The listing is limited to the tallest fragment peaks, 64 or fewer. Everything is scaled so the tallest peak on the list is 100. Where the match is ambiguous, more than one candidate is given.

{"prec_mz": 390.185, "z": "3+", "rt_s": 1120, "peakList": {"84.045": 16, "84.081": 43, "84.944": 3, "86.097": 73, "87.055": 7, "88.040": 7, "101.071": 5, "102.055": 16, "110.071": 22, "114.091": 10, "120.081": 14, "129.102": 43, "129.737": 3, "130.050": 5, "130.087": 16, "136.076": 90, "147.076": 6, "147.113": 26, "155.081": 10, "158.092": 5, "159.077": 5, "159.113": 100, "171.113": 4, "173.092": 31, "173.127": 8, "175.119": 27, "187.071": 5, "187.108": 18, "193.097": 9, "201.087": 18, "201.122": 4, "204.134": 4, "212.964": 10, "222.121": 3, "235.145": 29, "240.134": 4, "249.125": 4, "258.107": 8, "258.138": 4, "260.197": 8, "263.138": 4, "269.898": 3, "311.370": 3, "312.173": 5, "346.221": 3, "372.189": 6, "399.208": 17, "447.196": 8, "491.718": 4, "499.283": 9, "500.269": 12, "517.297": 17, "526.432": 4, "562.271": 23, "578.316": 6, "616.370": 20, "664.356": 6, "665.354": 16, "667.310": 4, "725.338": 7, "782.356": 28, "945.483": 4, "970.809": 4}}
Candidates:
1. SVAEGYYSHR	0.99
Modified residues: none | Theoretical neutral mass: 1167.5309 Da | Matched intensity: 43% | Bond coverage: 7 of 9 | Source protein: Caspase-6 (CASP6, Q3T0P5) | Protein's organism: Bos taurus | Observed mass: 1167.533 Da | Specificity: one end was not made by the enzyme | Order taken from the database: S1-V2, A3-E4
Annotated peaks:
84.05 immonium E-H2O
102.06 immonium E
110.07 immonium H
136.08 immonium Y
158.09 y1-NH3
159.11 a2
175.12 y1
187.11 b2
240.13 b3-H2O
258.11 int(AEG)
312.17 y2
399.21 y3
447.20 y7-H2O++
491.72 y8++
562.27 y4
725.34 y5
782.36 y6

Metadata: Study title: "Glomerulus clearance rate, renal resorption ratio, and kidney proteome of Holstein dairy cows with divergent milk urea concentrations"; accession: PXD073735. Organism(s): Bos taurus. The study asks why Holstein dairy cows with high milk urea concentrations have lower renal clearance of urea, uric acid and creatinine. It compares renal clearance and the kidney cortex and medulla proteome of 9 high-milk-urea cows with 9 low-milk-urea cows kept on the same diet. Recorded for this sample: strain: German Holstein; material: kidney cortex and medulla; medium: total mixed ration, 15% crude protein. Proteolytic enzyme: trypsin. Spectra from Q Exactive HF.